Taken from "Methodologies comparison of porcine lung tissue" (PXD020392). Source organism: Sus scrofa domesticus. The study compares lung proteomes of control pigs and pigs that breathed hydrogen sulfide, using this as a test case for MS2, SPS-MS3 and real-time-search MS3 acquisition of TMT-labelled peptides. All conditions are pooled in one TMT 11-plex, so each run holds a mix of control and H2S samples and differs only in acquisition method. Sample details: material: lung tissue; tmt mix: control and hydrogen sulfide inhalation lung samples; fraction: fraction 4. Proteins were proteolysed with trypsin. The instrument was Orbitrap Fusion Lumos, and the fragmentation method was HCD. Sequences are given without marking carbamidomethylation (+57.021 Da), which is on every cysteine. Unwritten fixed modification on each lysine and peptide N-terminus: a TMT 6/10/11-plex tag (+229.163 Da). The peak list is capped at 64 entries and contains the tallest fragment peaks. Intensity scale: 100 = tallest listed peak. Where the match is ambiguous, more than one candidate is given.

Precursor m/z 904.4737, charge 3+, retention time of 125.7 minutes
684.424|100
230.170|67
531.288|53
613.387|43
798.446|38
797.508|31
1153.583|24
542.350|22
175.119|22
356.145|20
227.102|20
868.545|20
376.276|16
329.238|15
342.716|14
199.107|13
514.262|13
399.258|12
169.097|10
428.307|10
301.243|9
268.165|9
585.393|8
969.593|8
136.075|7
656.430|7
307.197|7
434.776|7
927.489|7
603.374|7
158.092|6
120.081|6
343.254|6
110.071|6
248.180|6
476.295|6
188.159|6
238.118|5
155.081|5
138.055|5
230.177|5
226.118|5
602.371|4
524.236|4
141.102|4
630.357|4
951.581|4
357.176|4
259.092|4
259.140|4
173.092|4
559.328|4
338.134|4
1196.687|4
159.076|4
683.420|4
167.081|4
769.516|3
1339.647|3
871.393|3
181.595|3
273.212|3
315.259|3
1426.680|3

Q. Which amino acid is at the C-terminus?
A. R, that is, arginine.

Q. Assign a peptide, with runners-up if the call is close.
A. VVNAAIATASSASGEPEEPAVPSATR [99%]

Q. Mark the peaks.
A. 175.119 y1 +R, 531.288 y5, 630.357 y6 +V, 798.446 y8 +PA, 927.489 y9 +E, 1153.583 y11 +PE, 1339.647 y13 +GE, 1426.680 y14 +S, 329.238 b1 +V, 428.307 b2 +V, 542.350 b3 +N, 613.387 b4 +A, 684.424 b5 +A, 797.508 b6 +I, 868.545 b7 +A, 969.593 b8 +T, 158.092 y1-NH3, 259.140 y2-NH3, 514.262 y5-NH3, 951.581 b8-H2O, 1196.687 b11-H2O, 301.243 a1, 585.393 a4, 656.430 a5, 769.516 a6, 141.102 internal-PA-CO, 155.081 internal-AT-H2O, 159.076 internal-AS, 169.097 internal-PA, 173.092 internal-AT, 199.107 internal-EP-CO, 227.102 internal-EP, 259.092 internal-EE, 268.165 internal-PAV, 338.134 internal-EPE-H2O, 356.145 internal-EPE, 357.176 internal-PSAT, 524.236 internal-PEEPA, 230.170 tag ion

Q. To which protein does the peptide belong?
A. Spectrin beta chain (A0A480KYX6), residues 2322 to 2347 (not unique: other genes encoding it, 4).

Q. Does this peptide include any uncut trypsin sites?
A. No, none.

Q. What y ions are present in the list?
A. y1, y5, y6, y8, y9, y11, y13 and y14.

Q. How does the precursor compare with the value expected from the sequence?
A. The calculated m/z comes out at 904.4732, for an error of +0.6 ppm.